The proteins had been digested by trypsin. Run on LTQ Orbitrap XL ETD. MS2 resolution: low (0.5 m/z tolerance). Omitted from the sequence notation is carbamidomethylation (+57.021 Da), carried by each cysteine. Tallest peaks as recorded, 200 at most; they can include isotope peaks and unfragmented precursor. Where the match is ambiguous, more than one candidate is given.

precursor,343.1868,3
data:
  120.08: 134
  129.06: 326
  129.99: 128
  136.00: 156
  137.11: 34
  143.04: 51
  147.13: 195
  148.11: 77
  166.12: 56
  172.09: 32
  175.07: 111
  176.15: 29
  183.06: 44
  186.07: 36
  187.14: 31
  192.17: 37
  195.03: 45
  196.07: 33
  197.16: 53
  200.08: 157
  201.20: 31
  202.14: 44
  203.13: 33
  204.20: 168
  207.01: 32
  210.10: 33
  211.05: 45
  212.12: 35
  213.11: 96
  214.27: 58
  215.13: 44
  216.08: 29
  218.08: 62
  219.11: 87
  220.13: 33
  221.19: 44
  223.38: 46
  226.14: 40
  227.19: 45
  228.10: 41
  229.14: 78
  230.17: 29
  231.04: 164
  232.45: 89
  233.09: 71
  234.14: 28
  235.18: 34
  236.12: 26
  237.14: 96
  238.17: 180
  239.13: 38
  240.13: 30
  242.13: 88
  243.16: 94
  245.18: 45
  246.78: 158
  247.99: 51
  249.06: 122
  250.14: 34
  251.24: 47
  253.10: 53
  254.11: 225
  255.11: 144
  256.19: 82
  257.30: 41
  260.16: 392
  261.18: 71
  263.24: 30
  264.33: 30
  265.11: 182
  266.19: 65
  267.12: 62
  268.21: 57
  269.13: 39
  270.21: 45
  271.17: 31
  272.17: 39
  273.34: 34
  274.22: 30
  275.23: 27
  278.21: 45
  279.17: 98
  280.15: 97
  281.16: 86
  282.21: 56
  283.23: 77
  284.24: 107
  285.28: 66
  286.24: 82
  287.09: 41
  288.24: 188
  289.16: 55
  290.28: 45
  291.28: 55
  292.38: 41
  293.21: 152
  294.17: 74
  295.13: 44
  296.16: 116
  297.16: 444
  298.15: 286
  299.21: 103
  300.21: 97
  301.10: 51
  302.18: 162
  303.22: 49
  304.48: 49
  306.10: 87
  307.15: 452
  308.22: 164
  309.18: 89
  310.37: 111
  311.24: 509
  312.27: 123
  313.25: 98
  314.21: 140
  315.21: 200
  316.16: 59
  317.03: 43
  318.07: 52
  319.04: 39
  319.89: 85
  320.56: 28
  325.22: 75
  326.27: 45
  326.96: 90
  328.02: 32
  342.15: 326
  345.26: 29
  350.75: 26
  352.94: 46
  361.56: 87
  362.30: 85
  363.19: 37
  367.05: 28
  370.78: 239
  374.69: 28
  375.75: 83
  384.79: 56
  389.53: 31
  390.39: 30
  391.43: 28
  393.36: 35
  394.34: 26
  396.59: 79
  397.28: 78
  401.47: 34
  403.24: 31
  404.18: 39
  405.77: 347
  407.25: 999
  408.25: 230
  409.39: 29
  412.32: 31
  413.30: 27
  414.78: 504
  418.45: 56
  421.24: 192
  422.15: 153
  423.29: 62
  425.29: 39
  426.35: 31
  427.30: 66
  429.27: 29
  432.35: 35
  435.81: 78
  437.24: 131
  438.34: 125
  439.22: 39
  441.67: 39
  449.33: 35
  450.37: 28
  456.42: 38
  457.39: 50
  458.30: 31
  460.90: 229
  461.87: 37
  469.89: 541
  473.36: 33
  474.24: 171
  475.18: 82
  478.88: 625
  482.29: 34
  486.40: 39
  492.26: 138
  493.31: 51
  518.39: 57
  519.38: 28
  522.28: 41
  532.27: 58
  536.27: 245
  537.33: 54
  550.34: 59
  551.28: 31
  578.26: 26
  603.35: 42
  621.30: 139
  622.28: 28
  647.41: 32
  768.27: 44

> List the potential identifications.
AKYEEFIK (prob. 0.99)

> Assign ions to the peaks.
imm(F) 120.08
y_1-H2O 129.06
imm(Y) 136.00
y_1 147.13
b_2 200.08
b_4++ 246.78
y_2 260.16
b_5++ 311.24
y_3 407.25
y_3 13C 408.25
y_6++ 414.78
y_7++ 478.88
b_4 492.26
b_4 13C 493.31
y_4 536.27
y_4 13C 537.33
b_5 621.30
b_5 13C 622.28

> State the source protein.
Flagellar attachment zone protein 1 (TCDM_07343, V5BAB9), residues 938 to 945.

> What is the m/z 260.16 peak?
The peak at m/z 260.16 comes from y_2, that is, the last 2 residues (IK), charge 1+.